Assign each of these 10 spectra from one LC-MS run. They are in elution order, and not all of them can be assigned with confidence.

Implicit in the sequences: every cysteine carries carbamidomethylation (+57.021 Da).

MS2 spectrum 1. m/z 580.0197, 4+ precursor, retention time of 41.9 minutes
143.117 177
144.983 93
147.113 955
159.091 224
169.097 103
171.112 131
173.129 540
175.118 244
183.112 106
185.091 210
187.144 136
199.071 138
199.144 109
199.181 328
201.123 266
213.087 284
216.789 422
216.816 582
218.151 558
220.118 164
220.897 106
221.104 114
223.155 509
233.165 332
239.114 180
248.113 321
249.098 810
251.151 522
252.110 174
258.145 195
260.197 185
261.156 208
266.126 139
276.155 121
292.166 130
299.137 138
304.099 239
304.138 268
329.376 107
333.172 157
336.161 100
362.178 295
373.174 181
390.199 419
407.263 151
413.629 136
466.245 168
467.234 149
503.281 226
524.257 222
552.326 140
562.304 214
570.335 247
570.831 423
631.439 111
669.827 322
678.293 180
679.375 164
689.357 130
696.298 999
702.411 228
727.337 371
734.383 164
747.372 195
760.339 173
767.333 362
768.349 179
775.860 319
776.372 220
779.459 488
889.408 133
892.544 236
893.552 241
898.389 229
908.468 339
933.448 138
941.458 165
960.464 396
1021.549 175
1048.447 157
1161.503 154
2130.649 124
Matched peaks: {"147.113": "y1", "276.155": "y2", "390.199": "y3", "503.281": "y4", "689.357": "y5", "669.827": "y10^2+", "727.337": "y11^2+", "775.860": "y12^2+", "292.166": "b2", "524.257": "b4", "696.298": "b6", "767.333": "b7", "258.145": "y2-H2O", "373.174": "y3-NH3", "678.293": "b6-H2O", "159.091": "imm(W)"}
First choice: KYTMGDAPDYDRSQWLNEK
Match confidence: 99%
Chemical formula: C101H149N27O34S
Theoretical neutral mass: 2316.0481 Da
Error: +0.7 ppm
Cleavages seen: 11 of 18
Measured neutral mass: 2316.050 Da

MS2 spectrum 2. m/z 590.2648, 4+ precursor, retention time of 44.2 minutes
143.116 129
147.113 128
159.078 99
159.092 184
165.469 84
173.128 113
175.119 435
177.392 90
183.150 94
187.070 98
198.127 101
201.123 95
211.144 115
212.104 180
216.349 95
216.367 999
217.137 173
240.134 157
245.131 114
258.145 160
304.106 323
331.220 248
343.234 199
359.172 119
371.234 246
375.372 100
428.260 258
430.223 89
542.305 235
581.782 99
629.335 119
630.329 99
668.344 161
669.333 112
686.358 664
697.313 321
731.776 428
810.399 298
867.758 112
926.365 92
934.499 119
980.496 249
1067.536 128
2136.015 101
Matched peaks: {"175.119": "y1", "428.260": "y4", "542.305": "y5", "629.335": "y6", "686.358": "y7", "731.776": "b12^2+", "668.344": "y7-H2O", "669.333": "y7-NH3"}
First choice: RCELCDDGHFGDPLGSNGPVR
Match confidence: 90%
Chemical formula: C96H148N32O34S2
Theoretical neutral mass: 2357.0277 Da
Error: +1.0 ppm
Cleavages seen: 6 of 20
Measured neutral mass: 2357.030 Da
Probably co-isolated: ISGLIYEETR, 2+, precursor 590.81. Ions: b2 201.123, b3 258.145, y5 697.313, y6 810.399, y8 980.496, y9 1067.536

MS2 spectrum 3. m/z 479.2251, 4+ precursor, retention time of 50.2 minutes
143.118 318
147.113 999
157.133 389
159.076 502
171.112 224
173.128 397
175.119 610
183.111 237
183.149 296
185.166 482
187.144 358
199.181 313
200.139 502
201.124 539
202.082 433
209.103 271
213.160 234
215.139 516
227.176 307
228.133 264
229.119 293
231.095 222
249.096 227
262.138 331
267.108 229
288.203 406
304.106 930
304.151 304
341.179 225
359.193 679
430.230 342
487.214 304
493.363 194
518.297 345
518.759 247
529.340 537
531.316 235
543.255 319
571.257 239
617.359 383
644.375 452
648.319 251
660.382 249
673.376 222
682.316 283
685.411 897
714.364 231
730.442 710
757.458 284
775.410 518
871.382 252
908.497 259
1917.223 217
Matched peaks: {"147.113": "y1", "262.138": "y2", "359.193": "y3", "430.230": "y4", "682.316": "y6", "267.108": "b2", "543.255": "b9^2+", "341.179": "y3-H2O", "571.257": "y10-NH3^2+", "249.096": "b2-H2O"}
First choice: HERDAFDTLFDHAPDK
Match confidence: 99%
Chemical formula: C84H120N24O28
Theoretical neutral mass: 1912.8704 Da
Error: +0.5 ppm
Cleavages seen: 7 of 15
Measured neutral mass: 1912.871 Da

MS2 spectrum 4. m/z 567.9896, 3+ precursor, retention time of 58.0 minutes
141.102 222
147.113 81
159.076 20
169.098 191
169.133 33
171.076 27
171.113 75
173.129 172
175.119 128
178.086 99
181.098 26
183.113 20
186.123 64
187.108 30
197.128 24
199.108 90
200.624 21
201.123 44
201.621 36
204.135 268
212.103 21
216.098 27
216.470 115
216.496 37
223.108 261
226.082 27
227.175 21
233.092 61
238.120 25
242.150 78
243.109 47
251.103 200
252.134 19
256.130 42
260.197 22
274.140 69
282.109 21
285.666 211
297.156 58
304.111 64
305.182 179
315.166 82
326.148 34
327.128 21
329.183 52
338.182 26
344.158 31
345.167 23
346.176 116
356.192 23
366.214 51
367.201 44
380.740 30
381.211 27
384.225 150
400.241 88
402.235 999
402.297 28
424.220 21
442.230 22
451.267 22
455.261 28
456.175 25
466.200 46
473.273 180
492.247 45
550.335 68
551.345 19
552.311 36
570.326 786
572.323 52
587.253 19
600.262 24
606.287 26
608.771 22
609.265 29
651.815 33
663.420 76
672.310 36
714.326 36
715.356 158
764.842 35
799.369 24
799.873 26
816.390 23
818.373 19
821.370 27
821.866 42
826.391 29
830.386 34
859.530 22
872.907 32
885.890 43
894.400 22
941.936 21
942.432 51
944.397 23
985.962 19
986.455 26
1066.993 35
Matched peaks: {"147.113": "y1", "260.197": "y2", "715.356": "y6", "201.123": "b2", "338.182": "b3", "451.267": "b4", "550.335": "b5", "663.420": "b6", "380.740": "b7^2+", "826.391": "y7-NH3", "183.113": "b2-H2O", "173.129": "a2"}
First choice: ISHLVLPVQPENDLK
Match confidence: 90%
Chemical formula: C77H128N20O23
Theoretical neutral mass: 1700.9461 Da
Error: +0.5 ppm
Cleavages seen: 9 of 14
Measured neutral mass: 1700.947 Da

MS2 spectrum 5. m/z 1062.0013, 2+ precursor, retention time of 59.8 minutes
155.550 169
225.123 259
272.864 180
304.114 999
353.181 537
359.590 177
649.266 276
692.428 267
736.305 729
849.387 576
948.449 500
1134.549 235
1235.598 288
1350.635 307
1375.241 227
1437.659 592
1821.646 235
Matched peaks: {"649.266": "y5", "736.305": "y6", "849.387": "y7", "948.449": "y8", "1134.549": "y10", "1235.598": "y11", "1350.635": "y12", "1437.659": "y13", "225.123": "b2-H2O", "353.181": "b3-H2O", "304.114": "int SDT"}
First choice: ELQSEVSDTSVVLSMDNNR
Match confidence: 90%
Chemical formula: C85H143N25O36S
Theoretical neutral mass: 2121.9848 Da
Error: +1.5 ppm
Cleavages seen: 8 of 18
Measured neutral mass: 2121.988 Da

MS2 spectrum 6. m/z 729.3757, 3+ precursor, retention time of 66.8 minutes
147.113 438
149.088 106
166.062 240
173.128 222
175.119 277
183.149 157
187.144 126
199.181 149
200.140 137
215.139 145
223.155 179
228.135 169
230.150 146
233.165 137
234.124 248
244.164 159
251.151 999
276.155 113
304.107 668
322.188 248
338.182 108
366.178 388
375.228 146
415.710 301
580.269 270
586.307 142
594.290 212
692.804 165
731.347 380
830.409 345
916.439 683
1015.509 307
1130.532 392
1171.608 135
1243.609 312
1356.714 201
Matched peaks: {"147.113": "y1", "276.155": "y2", "375.228": "y3", "916.439": "y8", "1015.509": "y9", "1130.532": "y10", "1243.609": "y11", "1356.714": "y12", "251.151": "b2", "366.178": "b3", "594.290": "b5", "731.347": "b6", "830.409": "b7", "415.710": "b7^2+", "1171.608": "b10", "586.307": "b10^2+", "223.155": "a2", "338.182": "a3"}
First choice: LHDVEHVLIDVGTGYYVEK
Match confidence: 99%
Chemical formula: C100H152N24O31
Theoretical neutral mass: 2185.1055 Da
Error: -0.1 ppm
Cleavages seen: 12 of 18
Measured neutral mass: 2185.105 Da

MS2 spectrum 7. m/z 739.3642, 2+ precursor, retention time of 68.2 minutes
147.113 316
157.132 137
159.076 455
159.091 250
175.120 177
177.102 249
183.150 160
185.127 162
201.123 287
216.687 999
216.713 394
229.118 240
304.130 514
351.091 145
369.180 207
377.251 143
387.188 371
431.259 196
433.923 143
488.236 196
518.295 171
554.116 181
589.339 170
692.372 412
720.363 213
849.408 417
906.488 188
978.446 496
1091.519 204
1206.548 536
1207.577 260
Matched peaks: {"147.113": "y1", "431.259": "y4", "518.295": "y5", "589.339": "y6", "720.363": "y7", "849.408": "y8", "978.446": "y9", "1091.519": "y10", "1206.548": "y11", "159.076": "b2", "387.188": "b4", "369.180": "b4-H2O", "157.132": "int AI-CO", "185.127": "int AI", "201.123": "int ID-CO", "229.118": "int ID"}
First choice: SAIDLEEMASGLNK
Match confidence: 99%
Chemical formula: C61H104N16O24S
Theoretical neutral mass: 1476.7130 Da
Error: +0.6 ppm
Cleavages seen: 10 of 13
Measured neutral mass: 1476.714 Da

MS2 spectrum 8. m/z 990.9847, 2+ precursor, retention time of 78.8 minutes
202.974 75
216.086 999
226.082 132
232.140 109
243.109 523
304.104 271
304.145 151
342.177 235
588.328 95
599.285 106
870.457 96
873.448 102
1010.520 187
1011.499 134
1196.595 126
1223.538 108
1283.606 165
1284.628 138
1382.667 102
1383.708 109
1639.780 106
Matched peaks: {"232.140": "y2", "588.328": "y5", "873.448": "y8", "1010.520": "y9", "1196.595": "y10", "1283.606": "y11", "1639.780": "y14", "243.109": "b2", "342.177": "b3", "599.285": "b5", "1223.538": "b10", "226.082": "b2-NH3"}
First choice: NQVQEVSWHDVAGWLGR
Match confidence: 99%
Chemical formula: C88H129N27O26
Theoretical neutral mass: 1979.9602 Da
Error: -2.7 ppm
Cleavages seen: 10 of 16
Measured neutral mass: 1979.955 Da

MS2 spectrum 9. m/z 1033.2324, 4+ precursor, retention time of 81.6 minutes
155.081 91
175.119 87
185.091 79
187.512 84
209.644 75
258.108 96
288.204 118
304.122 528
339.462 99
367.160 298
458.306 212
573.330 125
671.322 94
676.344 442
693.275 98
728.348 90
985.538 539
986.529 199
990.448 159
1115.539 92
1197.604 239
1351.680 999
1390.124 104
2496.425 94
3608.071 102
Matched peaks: {"175.119": "y1", "288.204": "y2", "458.306": "y4", "573.330": "y5", "985.538": "y9", "1197.604": "y11", "1351.680": "y13", "676.344": "y13^2+", "728.348": "b6", "990.448": "b8", "1390.124": "b25^2+", "155.081": "int PG", "185.091": "int PS", "258.108": "int EQ", "367.160": "int PGPD"}
First choice: RVDIDEFDENKFVDEQEEAAAAAGEPGPDPSEVDGLLR
Match confidence: 60%
Measured neutral mass: 4128.900 Da

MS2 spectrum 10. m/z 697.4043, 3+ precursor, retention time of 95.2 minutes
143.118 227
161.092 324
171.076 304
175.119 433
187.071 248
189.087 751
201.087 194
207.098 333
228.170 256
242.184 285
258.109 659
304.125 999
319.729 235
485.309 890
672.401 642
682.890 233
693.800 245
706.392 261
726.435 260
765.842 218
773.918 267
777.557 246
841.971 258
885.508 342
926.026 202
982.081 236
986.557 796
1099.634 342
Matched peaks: {"175.119": "y1", "672.401": "y6", "885.508": "y8", "986.557": "y9", "1099.634": "y10", "682.890": "y12^2+", "242.184": "b2", "726.435": "b6"}
First choice: KLEEIIHQITNVEAIIAR
Match confidence: 90%
Chemical formula: C93H160N26O28
Theoretical neutral mass: 2089.1895 Da
Error: +0.7 ppm
Cleavages seen: 7 of 17
Measured neutral mass: 2089.191 Da

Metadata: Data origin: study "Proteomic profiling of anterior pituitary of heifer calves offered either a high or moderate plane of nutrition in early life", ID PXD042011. The sample analysed here came from Bos taurus. Recorded for this sample: material: anterior pituitary; time: 21 weeks of age. Protease for the digest: trypsin. MS2 spectra: HCD, acquired on Q Exactive HF.